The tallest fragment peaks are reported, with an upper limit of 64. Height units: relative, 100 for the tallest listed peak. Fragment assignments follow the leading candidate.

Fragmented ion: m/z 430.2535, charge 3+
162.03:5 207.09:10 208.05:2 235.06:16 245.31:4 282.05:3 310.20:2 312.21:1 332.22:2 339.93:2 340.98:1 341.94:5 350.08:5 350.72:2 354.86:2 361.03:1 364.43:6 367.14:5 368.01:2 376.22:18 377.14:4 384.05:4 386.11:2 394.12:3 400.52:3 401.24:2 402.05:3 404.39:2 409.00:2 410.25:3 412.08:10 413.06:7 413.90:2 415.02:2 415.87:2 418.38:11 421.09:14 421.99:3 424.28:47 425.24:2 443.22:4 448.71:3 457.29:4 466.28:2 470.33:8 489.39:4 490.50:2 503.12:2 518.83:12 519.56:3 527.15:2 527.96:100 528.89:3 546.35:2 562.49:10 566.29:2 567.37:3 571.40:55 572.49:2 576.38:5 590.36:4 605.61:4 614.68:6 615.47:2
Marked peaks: 376.22 = y1; 489.39 = y2; 590.36 = y3; 421.09 = y5++; 470.33 = y6++; 527.96 = y7++; 571.40 = y8++; 235.06 = b2; 350.08 = b3; 457.29 = b8++; 518.83 = y7-H2O++; 562.49 = y8-H2O++; 207.09 = a2; 424.28 = precursor-H2O+++; 377.14 = y1 iso1
Best hit: FSDVLHTIK[TMT6plex] - 0.99
Explained intensity: 67% | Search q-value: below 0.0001 | Source protein: 1-phosphatidylinositol 4,5-bisphosphate phosphodiesterase gamma-1 (PLCG1, P19174) | Protein positions: 390-398 | Organism: Homo sapiens | Stretches of unproven order: L5-H6

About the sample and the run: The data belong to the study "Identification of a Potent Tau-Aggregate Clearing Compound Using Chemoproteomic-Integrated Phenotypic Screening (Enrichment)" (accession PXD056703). Species sampled: Homo sapiens. Chemoproteomic target identification for a tau-aggregate clearing compound: SH-SY5Y cells were treated with photoaffinity/alkyne probe compounds with or without excess competitor compound, and probe-labelled proteins were enriched and quantified by TMT multiplexing. The study aims to find the protein targets (e.g. ER thioredoxin-domain proteins) that mediate tau aggregate clearance. Live SH-SY5Y cells treated with probe (5 µM) ± competitor (25 µM) 30 min; lysis, CuAAC click to biotin-azide, MeOH/CHCl3 precipitation, reduction/alkylation, streptavidin enrichment, on-bead trypsin digestion, TMT labelling, fractionation; Orbitrap Fusion Lumos. Sample details: strain: SH-SY5Y; material: cell lysate; extract: streptavidin enrichment of probe-labelled proteins. The peptides result from digestion with trypsin. MS instrument: Orbitrap Fusion Lumos | fragmentation: CID. Low-resolution MS/MS; allow 0.5 m/z on fragment masses.